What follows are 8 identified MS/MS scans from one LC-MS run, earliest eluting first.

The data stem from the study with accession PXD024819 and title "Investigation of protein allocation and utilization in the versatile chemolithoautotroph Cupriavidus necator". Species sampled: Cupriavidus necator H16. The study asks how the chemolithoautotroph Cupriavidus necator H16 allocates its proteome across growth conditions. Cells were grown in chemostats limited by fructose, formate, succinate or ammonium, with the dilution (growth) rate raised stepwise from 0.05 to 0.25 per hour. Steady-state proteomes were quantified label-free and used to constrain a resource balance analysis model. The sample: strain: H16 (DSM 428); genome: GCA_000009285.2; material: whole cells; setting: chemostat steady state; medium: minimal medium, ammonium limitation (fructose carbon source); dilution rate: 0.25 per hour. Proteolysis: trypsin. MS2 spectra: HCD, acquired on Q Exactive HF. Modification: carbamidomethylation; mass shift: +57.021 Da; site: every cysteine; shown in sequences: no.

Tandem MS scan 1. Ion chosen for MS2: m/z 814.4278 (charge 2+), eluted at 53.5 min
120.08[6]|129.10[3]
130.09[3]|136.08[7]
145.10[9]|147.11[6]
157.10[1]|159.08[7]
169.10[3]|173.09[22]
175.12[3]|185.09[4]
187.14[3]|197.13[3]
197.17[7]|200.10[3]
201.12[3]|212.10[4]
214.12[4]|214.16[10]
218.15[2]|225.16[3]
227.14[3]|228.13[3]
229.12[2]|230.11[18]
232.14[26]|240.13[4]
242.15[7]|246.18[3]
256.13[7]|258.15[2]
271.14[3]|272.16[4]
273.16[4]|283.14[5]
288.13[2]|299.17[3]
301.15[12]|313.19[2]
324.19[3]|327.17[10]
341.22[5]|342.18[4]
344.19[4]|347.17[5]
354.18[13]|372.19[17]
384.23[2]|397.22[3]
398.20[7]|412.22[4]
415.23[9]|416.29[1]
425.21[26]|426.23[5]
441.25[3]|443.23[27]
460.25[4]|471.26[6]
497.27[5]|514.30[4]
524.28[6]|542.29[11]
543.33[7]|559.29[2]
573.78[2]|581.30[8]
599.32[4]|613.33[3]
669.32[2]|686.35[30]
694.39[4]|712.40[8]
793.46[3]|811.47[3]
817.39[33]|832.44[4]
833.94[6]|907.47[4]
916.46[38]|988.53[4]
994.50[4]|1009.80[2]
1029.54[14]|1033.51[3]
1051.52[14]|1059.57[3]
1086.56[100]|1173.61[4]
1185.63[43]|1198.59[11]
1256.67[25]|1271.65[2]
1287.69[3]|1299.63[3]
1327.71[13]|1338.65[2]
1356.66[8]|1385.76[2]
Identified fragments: 175.12 (y1 +R); 232.14 (y2 +G); 347.17 (y3 +D); 460.25 (y4 +L); 686.35 (y6 +PE); 817.39 (y7 +M); 916.46 (y8 +V); 1029.54 (y9 +L); 1086.56 (y10 +G); 1185.63 (y11 +V); 1256.67 (y12 +A); 1327.71 (y13 +A); 159.08 (b2 +TG); 230.11 (b3 +A); 301.15 (b4 +A); 372.19 (b5 +A); 443.23 (b6 +A); 542.29 (b7 +V); 599.32 (b8 +G); 712.40 (b9 +L); 811.47 (b10 +V); 669.32 (y6-NH3); 212.10 (b3-H2O); 283.14 (b4-H2O); 354.18 (b5-H2O); 425.21 (b6-H2O); 524.28 (b7-H2O); 581.30 (b8-H2O); 694.39 (b9-H2O); 793.46 (b10-H2O); 273.16 (a4); 344.19 (a5); 415.23 (a6); 514.30 (a7); 129.10 (int. VG-CO); 157.10 (int. VG); 200.10 (int. GAA); 201.12 (int. LD-CO); 214.12 (int. AAA); 228.13 (int. AVG); 229.12 (int. LD); 242.15 (int. AAV); 271.14 (int. GAAA); 299.17 (int. AAVG); 313.19 (int. AAAV); 341.22 (int. AVGL)
Likeliest peptide: TGAAAAVGLVMPELDGR (prob. 99%)

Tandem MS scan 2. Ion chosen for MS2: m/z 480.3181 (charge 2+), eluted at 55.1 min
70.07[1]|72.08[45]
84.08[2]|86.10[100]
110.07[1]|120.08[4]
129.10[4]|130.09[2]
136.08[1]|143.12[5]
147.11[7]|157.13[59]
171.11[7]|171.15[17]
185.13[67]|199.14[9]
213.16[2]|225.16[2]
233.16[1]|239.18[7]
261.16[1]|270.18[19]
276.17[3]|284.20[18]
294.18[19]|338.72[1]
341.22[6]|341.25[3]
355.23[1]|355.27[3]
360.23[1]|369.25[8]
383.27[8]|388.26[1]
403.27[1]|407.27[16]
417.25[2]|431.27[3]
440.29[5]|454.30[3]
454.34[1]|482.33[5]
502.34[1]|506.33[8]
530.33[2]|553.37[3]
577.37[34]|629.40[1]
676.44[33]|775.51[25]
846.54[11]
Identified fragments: 147.11 (y1 +K); 294.18 (y2 +F); 407.27 (y3 +L); 506.33 (y4 +V); 577.37 (y5 +A); 676.44 (y6 +V); 338.72 (y6++); 775.51 (y7 +V); 388.26 (y7++); 846.54 (y8 +A); 185.13 (b2 +LA); 284.20 (b3 +V); 383.27 (b4 +V); 454.30 (b5 +A); 553.37 (b6 +V); 129.10 (y1-H2O); 130.09 (y1-NH3); 276.17 (y2-H2O); 157.13 (a2); 355.27 (a4); 143.12 (int. AV-CO); 171.11 (int. AV); 171.15 (int. VV-CO); 199.14 (int. VV); 213.16 (int. VL); 233.16 (int. LF-CO); 261.16 (int. LF); 270.18 (int. AVV); 341.22 (int. AVVA); 360.23 (int. VLF); 369.25 (int. VVAV); 431.27 (int. AVLF); 72.08 (Imm-V); 84.08 (Imm-K-NH3); 86.10 (Imm-L/I); 120.08 (Imm-F)
Likeliest peptide: LAVVAVLFK (prob. 99%)

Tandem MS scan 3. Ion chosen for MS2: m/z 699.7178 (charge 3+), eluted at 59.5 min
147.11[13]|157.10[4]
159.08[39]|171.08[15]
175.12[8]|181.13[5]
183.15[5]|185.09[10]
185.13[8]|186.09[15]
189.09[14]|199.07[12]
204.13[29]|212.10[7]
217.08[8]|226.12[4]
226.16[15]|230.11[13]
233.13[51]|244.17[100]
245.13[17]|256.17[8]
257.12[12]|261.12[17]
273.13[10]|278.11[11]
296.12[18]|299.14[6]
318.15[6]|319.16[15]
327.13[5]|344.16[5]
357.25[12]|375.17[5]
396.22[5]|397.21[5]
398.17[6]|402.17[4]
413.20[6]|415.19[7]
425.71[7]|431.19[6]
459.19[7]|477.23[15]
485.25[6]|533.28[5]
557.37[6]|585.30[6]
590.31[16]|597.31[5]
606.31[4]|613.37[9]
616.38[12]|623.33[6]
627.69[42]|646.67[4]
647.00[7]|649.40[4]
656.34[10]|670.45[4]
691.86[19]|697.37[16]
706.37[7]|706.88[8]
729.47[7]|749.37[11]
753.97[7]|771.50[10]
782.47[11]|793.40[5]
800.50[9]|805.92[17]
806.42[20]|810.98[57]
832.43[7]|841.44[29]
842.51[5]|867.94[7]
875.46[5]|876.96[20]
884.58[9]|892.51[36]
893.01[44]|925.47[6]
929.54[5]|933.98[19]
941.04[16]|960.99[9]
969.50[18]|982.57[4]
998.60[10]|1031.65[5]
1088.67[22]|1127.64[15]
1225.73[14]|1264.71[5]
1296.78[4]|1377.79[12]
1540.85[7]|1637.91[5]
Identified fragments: 147.11 (y1 +K); 244.17 (y2 +P); 357.25 (y3 +L); 557.37 (y5 +SL); 670.45 (y6 +L); 771.50 (y7 +T); 884.58 (y8 +L); 1031.65 (y9 +F); 1088.67 (y10 +G); 1225.73 (y11 +H); 613.37 (y11++); 1296.78 (y12 +A); 782.47 (y15++ +GPI); 810.98 (y16++ +G); 892.51 (y17++ +Y); 941.04 (y18++ +P); 627.69 (y18+++); 217.08 (b2 +ES); 226.16 (y2-H2O); 199.07 (b2-H2O); 296.12 (b3-H2O); 459.19 (b4-H2O); 189.09 (a2); 212.10 (int. GGP); 278.11 (int. YGG); 318.15 (int. PYG); 375.17 (int. PYGG); 585.30 (int. PYGGPI); 623.33 (int. PIAHGF); 893.01 (y17++ 13C)
Likeliest peptide: ESPYGGPIAHGFLTLSLLPK (prob. 99%)

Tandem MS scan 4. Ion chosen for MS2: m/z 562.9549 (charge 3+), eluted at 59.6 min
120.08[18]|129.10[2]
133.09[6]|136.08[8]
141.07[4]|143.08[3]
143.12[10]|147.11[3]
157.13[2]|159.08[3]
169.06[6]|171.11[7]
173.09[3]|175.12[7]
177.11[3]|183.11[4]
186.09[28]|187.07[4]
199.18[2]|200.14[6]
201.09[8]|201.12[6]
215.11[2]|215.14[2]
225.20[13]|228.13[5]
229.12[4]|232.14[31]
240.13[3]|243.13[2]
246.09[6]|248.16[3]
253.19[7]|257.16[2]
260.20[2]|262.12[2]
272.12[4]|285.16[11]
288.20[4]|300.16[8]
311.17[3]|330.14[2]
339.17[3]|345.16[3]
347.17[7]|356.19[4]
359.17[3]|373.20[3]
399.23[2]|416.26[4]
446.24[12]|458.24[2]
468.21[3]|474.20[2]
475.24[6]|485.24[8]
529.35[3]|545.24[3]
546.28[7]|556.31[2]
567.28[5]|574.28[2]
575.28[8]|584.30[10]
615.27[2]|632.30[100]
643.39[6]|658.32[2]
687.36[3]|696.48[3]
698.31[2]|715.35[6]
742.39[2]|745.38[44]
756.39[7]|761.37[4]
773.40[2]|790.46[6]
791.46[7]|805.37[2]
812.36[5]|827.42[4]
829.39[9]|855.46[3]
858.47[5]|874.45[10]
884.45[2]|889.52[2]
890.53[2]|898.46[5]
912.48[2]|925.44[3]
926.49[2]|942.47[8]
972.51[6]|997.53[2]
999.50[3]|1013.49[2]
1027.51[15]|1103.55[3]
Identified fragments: 175.12 (y1 +R); 232.14 (y2 +G); 347.17 (y3 +D); 446.24 (y4 +V); 575.28 (y5 +E); 632.30 (y6 +G); 745.38 (y7 +I); 373.20 (y7++); 858.47 (y8 +I); 972.51 (y9 +N); 1103.55 (y10 +M); 186.09 (b2 +AN); 285.16 (b3 +V); 356.19 (b4 +A); 485.24 (b5 +E); 584.30 (b6 +V); 715.35 (b7 +M); 829.39 (b8 +N); 942.47 (b9 +I); 215.11 (y2-NH3); 330.14 (y3-NH3); 615.27 (y6-NH3); 742.39 (y14-H2O++); 169.06 (b2-NH3); 339.17 (b4-NH3); 468.21 (b5-NH3); 567.28 (b6-NH3); 698.31 (b7-NH3); 812.36 (b8-NH3); 925.44 (b9-NH3); 257.16 (a3); 556.31 (a6); 159.08 (int. GE-CO); 173.09 (int. AE-CO); 187.07 (int. GE); 201.09 (int. AE); 201.12 (int. EV-CO); 229.12 (int. EV); 246.09 (int. MN); 272.12 (int. VDG); 300.16 (int. VAE); 345.16 (int. VMN); 359.17 (int. MNI); 458.24 (int. VMNI); 474.20 (int. EVMN)
Likeliest peptide: ANVAEVMNIIGEVDGR (prob. 99%)
Probable second peptide in the scan: AVGFYEQVFNIQLR, 3+, precursor 561.97. Ions: 171.11 (b2); 228.13 (b3); 288.20 (y2); 416.26 (y3); 529.35 (y4); 643.39 (y5); 790.46 (y6); 889.52 (y7)

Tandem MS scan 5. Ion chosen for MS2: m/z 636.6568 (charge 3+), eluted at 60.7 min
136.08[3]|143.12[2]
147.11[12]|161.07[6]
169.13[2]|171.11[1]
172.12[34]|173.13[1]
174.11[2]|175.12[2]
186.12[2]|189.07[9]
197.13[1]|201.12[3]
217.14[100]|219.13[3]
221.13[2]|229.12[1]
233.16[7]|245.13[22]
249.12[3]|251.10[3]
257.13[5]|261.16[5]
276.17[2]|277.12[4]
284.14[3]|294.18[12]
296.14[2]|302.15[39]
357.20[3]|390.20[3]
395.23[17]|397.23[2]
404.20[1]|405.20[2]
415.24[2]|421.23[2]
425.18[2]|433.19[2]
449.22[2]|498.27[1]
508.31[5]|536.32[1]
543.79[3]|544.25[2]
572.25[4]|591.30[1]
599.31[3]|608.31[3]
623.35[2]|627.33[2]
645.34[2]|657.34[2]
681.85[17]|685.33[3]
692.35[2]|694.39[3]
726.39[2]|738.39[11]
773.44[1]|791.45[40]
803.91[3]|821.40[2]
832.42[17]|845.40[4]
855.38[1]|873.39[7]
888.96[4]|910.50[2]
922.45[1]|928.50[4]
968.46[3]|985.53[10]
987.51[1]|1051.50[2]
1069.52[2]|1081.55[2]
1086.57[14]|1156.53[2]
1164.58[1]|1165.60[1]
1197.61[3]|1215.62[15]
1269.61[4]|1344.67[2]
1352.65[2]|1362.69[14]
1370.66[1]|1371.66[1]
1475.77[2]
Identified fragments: 147.11 (y1 +K); 294.18 (y2 +F); 395.23 (y3 +T); 508.31 (y4 +I); 694.39 (y5 +W); 791.45 (y6 +P); 928.50 (y7 +H); 985.53 (y8 +G); 1086.57 (y9 +T); 543.79 (y9++); 1215.62 (y10 +E); 608.31 (y10++); 1362.69 (y11 +F); 681.85 (y11++); 1475.77 (y12 +L); 738.39 (y12++); 803.91 (y13++ +M); 832.42 (y14++ +G); 888.96 (y15++ +L); 245.13 (b2 +ML); 302.15 (b3 +G); 433.19 (b4 +M); 276.17 (y2-H2O); 773.44 (y6-H2O); 910.50 (y7-H2O); 1197.61 (y10-H2O); 599.31 (y10-H2O++); 1344.67 (y11-H2O); 284.14 (b3-H2O); 217.14 (a2); 405.20 (a4); 143.12 (int. LG-CO); 161.07 (int. GM-CO); 171.11 (int. LG); 189.07 (int. GM); 221.13 (int. TF-CO); 233.16 (int. LF-CO); 249.12 (int. TF); 261.16 (int. LF); 277.12 (int. FE); 296.14 (int. TGH); 390.20 (int. LFE); 397.23 (int. PWI); 415.24 (int. LGML); 425.18 (int. ETGH); 449.22 (int. GMLF); 498.27 (int. PWIT); 645.34 (int. PWITF)
Likeliest peptide: MLGMLFETGHPWITFK (prob. 99%)

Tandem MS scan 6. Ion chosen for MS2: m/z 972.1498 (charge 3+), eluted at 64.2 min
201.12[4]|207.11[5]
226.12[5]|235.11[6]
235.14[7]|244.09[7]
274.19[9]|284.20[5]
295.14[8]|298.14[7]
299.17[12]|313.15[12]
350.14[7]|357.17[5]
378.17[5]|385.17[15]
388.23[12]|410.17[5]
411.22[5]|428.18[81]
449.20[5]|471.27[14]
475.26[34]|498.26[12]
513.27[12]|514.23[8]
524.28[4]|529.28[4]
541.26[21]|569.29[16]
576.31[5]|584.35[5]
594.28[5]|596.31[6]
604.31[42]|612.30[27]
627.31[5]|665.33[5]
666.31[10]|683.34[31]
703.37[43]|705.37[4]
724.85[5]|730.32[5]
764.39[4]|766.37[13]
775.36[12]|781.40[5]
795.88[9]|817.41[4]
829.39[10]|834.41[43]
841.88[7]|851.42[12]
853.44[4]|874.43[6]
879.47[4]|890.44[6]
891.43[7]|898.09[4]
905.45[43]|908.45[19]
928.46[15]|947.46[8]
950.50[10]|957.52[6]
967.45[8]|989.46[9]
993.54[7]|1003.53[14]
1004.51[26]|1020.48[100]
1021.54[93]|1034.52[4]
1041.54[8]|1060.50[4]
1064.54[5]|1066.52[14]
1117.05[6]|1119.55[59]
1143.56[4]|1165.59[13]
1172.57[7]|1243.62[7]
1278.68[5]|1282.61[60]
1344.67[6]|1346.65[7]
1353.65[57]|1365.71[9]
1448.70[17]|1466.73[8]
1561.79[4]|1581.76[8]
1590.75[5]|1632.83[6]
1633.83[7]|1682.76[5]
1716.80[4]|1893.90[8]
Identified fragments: 274.19 (y2 +VR); 388.23 (y3 +N); 475.26 (y4 +S); 604.31 (y5 +E); 703.37 (y6 +V); 834.41 (y7 +M); 905.45 (y8 +A); 1020.48 (y9 +D); 1119.55 (y10 +V); 1282.61 (y11 +Y); 1353.65 (y12 +A); 1466.73 (y13 +I); 1581.76 (y14 +D); 1893.90 (y17 +PSQ); 947.46 (y17++); 385.17 (b4); 498.26 (b5 +I); 569.29 (b6 +A); 683.34 (b7 +N); 851.42 (b9 +PA); 908.45 (b10 +G); 1021.54 (b11 +L); 1448.70 (b15); 1561.79 (b16 +I); 1632.83 (b17 +A); 665.33 (b7-H2O); 666.31 (b7-NH3); 890.44 (b10-H2O); 891.43 (b10-NH3); 1003.53 (b11-H2O); 1004.51 (b11-NH3); 357.17 (a4); 993.54 (a11); 207.11 (int. AY-CO); 226.12 (int. PAG); 235.11 (int. AY); 244.09 (int. QD); 295.14 (int. PSQ-H2O); 298.14 (int. PAE); 299.17 (int. IAN); 313.15 (int. PSQ); 378.17 (int. YVD); 411.22 (int. PAEI); 428.18 (int. PSQD); 449.20 (int. AYVD); 541.26 (int. PSQDI); 596.31 (int. PAEIAN); 612.30 (int. PSQDIA); 1633.83 (b17 13C)
Likeliest peptide: SPAEIANPAGLPSQDIAYVDAMVESNVR (prob. 99%)

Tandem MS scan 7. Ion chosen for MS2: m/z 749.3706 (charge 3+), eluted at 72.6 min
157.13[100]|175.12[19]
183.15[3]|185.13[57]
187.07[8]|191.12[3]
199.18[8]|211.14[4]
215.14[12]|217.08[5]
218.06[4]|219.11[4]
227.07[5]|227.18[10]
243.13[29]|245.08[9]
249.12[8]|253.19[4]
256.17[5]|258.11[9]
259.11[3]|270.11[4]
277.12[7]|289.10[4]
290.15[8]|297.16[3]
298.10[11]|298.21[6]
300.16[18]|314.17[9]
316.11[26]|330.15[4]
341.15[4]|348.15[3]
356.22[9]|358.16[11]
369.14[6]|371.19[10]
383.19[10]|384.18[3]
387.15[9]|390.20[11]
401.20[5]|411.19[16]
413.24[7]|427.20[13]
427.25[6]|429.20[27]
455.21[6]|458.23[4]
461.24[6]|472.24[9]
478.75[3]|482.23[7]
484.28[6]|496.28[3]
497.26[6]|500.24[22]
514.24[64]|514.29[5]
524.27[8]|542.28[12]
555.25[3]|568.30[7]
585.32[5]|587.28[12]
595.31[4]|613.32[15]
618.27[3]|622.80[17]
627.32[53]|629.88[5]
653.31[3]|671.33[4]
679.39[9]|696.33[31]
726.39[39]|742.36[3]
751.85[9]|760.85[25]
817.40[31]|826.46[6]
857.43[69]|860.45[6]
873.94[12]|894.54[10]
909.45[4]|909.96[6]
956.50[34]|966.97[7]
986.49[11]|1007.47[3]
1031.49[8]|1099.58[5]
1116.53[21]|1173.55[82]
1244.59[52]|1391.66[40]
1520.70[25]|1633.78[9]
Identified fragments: 175.12 (y1 +R); 290.15 (y2 +D); 427.20 (y3 +H); 514.24 (y4 +S); 627.32 (y5 +I); 857.43 (y7 +MV); 956.50 (y8 +V); 478.75 (y8++); 1116.53 (y9 +C); 1173.55 (y10 +G); 587.28 (y10++); 1244.59 (y11 +A); 622.80 (y11++); 1391.66 (y12 +F); 696.33 (y12++); 760.85 (y13++ +E); 1633.78 (y14 +L); 817.40 (y14++); 873.94 (y15++ +L); 909.45 (y16++ +A); 966.97 (y17++ +D); 1031.49 (y18++ +E); 185.13 (b2 +AL); 314.17 (b3 +E); 429.20 (b4 +D); 500.24 (b5 +A); 613.32 (b6 +L); 1520.70 (b14); 751.85 (y13-H2O++); 411.19 (b4-H2O); 482.23 (b5-H2O); 595.31 (b6-H2O); 157.13 (a2); 401.20 (a4); 472.24 (a5); 585.32 (a6); 187.07 (int. DA); 191.12 (int. FA-CO); 199.18 (int. LL-CO); 215.14 (int. LE-CO); 217.08 (int. ED-CO); 218.06 (int. GC); 219.11 (int. FA); 227.07 (int. ED-H2O); 227.18 (int. LL); 243.13 (int. LE); 245.08 (int. ED); 249.12 (int. EF-CO); 259.11 (int. EF-H2O); 277.12 (int. EF); 289.10 (int. AGC); 298.10 (int. EDA-H2O); 298.21 (int. ALL); 300.16 (int. DAL); 316.11 (int. EDA); 330.15 (int. EFA-H2O); 348.15 (int. EFA); 356.22 (int. LLE); 358.16 (int. LED); 390.20 (int. LEF); 413.24 (int. DALL); 427.25 (int. ALLE); 461.24 (int. LEFA); 909.96 (y16++ 13C)
Likeliest peptide: ALEDALLEFAGCVMVISHDR (prob. 99%)

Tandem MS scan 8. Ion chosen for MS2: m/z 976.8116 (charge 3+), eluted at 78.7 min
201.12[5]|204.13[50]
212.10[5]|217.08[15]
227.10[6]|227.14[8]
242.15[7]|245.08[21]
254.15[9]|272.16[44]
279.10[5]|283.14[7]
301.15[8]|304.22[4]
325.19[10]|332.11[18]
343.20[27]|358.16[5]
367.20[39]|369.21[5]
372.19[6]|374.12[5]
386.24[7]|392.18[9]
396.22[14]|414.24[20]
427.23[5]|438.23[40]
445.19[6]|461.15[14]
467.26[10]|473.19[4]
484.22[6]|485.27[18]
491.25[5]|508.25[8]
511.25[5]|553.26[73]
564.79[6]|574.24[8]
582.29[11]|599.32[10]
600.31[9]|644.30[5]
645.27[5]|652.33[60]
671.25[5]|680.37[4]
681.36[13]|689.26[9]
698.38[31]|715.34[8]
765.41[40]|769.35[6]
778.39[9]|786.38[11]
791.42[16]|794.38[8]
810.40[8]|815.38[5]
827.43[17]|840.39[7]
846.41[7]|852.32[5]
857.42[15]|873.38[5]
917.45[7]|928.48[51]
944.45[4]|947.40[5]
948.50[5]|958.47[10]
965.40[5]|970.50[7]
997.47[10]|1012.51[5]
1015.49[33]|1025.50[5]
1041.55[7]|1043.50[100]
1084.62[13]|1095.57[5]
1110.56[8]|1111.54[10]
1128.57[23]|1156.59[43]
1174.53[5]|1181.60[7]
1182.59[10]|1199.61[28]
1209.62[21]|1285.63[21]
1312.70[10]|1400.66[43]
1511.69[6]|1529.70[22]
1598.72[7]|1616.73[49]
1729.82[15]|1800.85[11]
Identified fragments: 204.13 (y2 +GK); 367.20 (y3 +Y); 438.23 (y4 +A); 553.26 (y5 +D); 652.33 (y6 +V); 765.41 (y7 +L); 928.48 (y8 +Y); 1043.50 (y9 +D); 1156.59 (y10 +I); 1285.63 (y11 +E); 1400.66 (y12 +D); 1529.70 (y13 +E); 1616.73 (y14 +S); 1729.82 (y15 +L); 1800.85 (y16 +A); 272.16 (b3 +SAL); 343.20 (b4 +A); 414.24 (b5 +A); 485.27 (b6 +A); 599.32 (b7 +N); 698.38 (b8 +V); 827.43 (b9 +E); 958.47 (b10 +M); 1015.49 (b11 +G); 1128.57 (b12 +L); 1199.61 (b13 +A); 1312.70 (b14 +L); 1025.50 (y9-H2O); 1511.69 (y13-H2O); 1598.72 (y14-H2O); 254.15 (b3-H2O); 325.19 (b4-H2O); 396.22 (b5-H2O); 467.26 (b6-H2O); 582.29 (b7-NH3); 680.37 (b8-H2O); 681.36 (b8-NH3); 810.40 (b9-NH3); 997.47 (b11-H2O); 1110.56 (b12-H2O); 1111.54 (b12-NH3); 1181.60 (b13-H2O); 1182.59 (b13-NH3); 386.24 (a5); 201.12 (int. LS); 217.08 (int. SE); 242.15 (int. GLA); 245.08 (int. ED); 279.10 (int. DY); 332.11 (int. SED); 358.16 (int. DEI); 374.12 (int. EDE); 392.18 (int. IDY); 445.19 (int. LSED); 461.15 (int. SEDE); 473.19 (int. DEID); 491.25 (int. DYLV)
Likeliest peptide: SALAAANVEMGLALSEDEIDYLVDAYGK (prob. 99%)